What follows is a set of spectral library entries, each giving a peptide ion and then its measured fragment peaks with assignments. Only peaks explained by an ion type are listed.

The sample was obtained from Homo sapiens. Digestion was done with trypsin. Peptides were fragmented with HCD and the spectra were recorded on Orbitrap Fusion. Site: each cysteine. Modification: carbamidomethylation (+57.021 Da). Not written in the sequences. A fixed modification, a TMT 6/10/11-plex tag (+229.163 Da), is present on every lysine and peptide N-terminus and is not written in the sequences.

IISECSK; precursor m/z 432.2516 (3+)
(133.043, 34) "imm C(cam)"
(189.086, 5) "int(SE-CO)"
(199.071, 7) "int(SE-H2O)"
(217.083, 3) "int(SE)"
(223.153, 5) "y2-H2O^2"
(230.169, 75) "tag ion"
(315.258, 32) "a1"
(343.253, 100) "b1"
(376.275, 67) "y1"
(428.343, 5) "a2"
(445.296, 9) "y2-H2O"
(456.337, 61) "b2"
(463.306, 70) "y2"
(525.357, 48) "b3-H2O"
(543.368, 45) "b3"
(606.309, 4) "y3-NH3"
(623.335, 19) "y3"
(644.414, 13) "a4"
(654.403, 4) "b4-H2O"
(672.415, 19) "b4"
(734.364, 4) "y4-H2O"
P(correct): 99%

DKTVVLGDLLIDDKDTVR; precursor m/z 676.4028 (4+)
(175.119, 37) "y1"
(230.170, 42) "tag ion"
(286.139, 8) "int(LGD)"
(345.196, 13) "b1"
(351.729, 6) "b2^2"
(375.234, 33) "y3"
(402.254, 23) "b3^2"
(424.262, 34) "y5^2"
(451.788, 42) "b4^2"
(481.775, 39) "y6^2"
(501.322, 42) "b5^2"
(539.287, 6) "y7^2"
(557.863, 23) "b6^2"
(586.371, 6) "b7^2"
(588.318, 7) "int(DDK)"
(643.888, 100) "b8^2"
(652.374, 6) "y9^2"
(671.901, 7) "p-H2O^4"
(672.149, 10) "p-NH3^4"
(700.428, 41) "b9^2"
(708.914, 21) "y10^2"
(756.979, 13) "b10^2"
(776.791, 8) "b15^3"
(786.806, 8) "y17^3"
(794.942, 18) "y12^2"
(843.490, 8) "b17^3"
(847.520, 5) "y5"
(851.472, 17) "y13^2"
(901.021, 10) "y14^2"
(902.568, 5) "b4"
(1001.624, 6) "b5"
(1077.571, 7) "y7"
(1190.656, 7) "y8"
(1286.755, 5) "b8"
(1287.765, 5) "b8+i"
P(correct): 99%

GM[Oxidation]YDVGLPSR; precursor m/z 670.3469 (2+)
(136.076, 5) "imm Y"
(158.092, 3) "y1-NH3"
(175.119, 22) "y1"
(230.170, 18) "tag ion"
(245.124, 8) "y2-NH3"
(259.196, 3) "a1"
(287.191, 6) "b1"
(342.177, 21) "y3-NH3"
(359.202, 6) "y3"
(370.229, 3) "b2-CH4SO"
(529.309, 4) "y5"
(533.292, 3) "b3-CH4SO"
(628.376, 38) "y6"
(638.347, 100) "p-CH4SO^2"
(648.316, 32) "b4-CH4SO"
(712.318, 4) "b4"
(743.405, 3) "y7"
(747.385, 5) "b5-CH4SO"
(804.408, 19) "b6-CH4SO"
(868.407, 4) "b6"
(906.465, 6) "y8"
(917.488, 12) "b7-CH4SO"
(953.497, 2) "a7"
(981.496, 4) "b7"
(989.499, 3) "y9-CH4SO"
P(correct): 99%